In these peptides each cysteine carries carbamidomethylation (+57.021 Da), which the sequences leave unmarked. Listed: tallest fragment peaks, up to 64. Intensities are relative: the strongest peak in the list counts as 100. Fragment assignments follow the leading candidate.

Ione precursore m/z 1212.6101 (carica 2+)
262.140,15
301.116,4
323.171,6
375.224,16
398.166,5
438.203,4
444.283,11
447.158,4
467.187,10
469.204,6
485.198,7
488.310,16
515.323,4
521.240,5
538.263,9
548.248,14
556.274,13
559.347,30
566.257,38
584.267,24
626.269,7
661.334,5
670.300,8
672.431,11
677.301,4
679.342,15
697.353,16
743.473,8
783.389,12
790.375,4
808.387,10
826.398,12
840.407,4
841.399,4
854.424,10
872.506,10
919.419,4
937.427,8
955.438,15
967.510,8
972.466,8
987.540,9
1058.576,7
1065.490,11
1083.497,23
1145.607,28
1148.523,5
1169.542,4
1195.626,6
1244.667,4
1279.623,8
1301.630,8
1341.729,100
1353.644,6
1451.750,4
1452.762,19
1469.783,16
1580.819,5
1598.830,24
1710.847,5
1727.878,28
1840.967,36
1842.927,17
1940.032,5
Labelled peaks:
  262.140 y2
  375.224 y3
  488.310 y4
  559.347 y5
  672.431 y6
  743.473 y7
  872.506 y8
  987.540 y9
  1058.576 y10
  1145.607 y11
  1244.667 y12
  1341.729 y13
  1469.783 y14
  1598.830 y15
  1727.878 y16
  1840.967 y17
  1940.032 y18
  301.116 b4
  398.166 b5
  485.198 b6
  584.267 b7
  697.353 b8
  826.398 b9
  955.438 b10
  1083.497 b11
  1279.623 b13
  1452.762 y14-17
  1580.819 y15-18
  1710.847 y16-17
  467.187 b6-18
  566.257 b7-18
  679.342 b8-18
  808.387 b9-18
  937.427 b10-18
  1065.490 b11-18
  556.274 a7
Possible peptides:
* AGDGPSVLEEQPVSADEAIALIDK (0.99)
Chemical formula: C104H170N26O40 | Explained intensity: 76% | Backbone bonds with an ion: 19 of 23 | Residues the ladder does not order: A1-G4, D23-K24

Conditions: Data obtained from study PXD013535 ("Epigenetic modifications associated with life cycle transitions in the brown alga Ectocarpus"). Sample from Ectocarpus siliculosus. Experimental condition: strain: Ec32; material: histones from isolated nuclei; extract: acid-extracted histones, SDS-PAGE gel band, protease digest. Proteolytic enzyme: trypsin. Spectra from Q Exactive HF-X, fragmentation method HCD.